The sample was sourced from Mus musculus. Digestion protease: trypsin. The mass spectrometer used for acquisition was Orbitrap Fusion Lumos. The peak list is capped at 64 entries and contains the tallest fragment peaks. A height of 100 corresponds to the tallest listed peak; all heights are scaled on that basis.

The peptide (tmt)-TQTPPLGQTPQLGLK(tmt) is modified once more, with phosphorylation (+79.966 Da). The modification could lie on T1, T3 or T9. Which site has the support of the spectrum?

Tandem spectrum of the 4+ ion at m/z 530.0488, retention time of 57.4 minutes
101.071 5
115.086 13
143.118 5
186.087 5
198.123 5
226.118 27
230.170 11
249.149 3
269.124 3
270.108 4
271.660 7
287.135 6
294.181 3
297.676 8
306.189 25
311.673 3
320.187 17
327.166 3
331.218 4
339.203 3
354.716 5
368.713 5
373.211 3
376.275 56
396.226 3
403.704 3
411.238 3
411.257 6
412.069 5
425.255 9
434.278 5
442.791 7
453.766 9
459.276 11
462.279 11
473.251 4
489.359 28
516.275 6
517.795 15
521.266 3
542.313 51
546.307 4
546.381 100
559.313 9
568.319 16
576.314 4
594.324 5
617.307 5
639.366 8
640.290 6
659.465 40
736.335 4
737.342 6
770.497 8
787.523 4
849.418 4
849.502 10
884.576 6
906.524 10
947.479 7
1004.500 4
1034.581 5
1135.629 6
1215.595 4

The modification is located at T3, i.e. (tmt)-TQT(ph)PPLGQTPQLGLK(tmt). b1+ at 331.218 and b2+ at 459.276: consistent with T3, not with T1. The ions b3+ at 640.290, b4+ at 737.342 and b6+ at 947.479 fit T3 and not T9.

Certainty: confident
Peak annotations: Q immonium = 101.071, int(GQ) = 186.087, int(PQ-CO) = 198.123, int(PQ) = 226.118, cleaved tag = 230.170, int(GQT-H2O) = 269.124, int(GQT) = 287.135, int(QTP) = 327.166, b1+ = 331.218, int(PQL) = 339.203, y1+ = 376.275, int(PLGQ) = 396.226, y6-NH3++ = 434.278, y6++ = 442.791, b2+ = 459.276, y2+ = 489.359, b3-H3PO4+ = 542.313, y3+ = 546.381, int(PPLGQT) = 594.324, b4-H3PO4+ = 639.366, b3+ = 640.290, y4+ = 659.465, b4+ = 737.342, y5-NH3+ = 770.497, y5+ = 787.523, b6-H3PO4+ = 849.502, y6+ = 884.576, b7-H3PO4+ = 906.524, b6+ = 947.479, b7+ = 1004.500, b8-H3PO4+ = 1034.581, b9-H3PO4+ = 1135.629, b9-H2O+ = 1215.595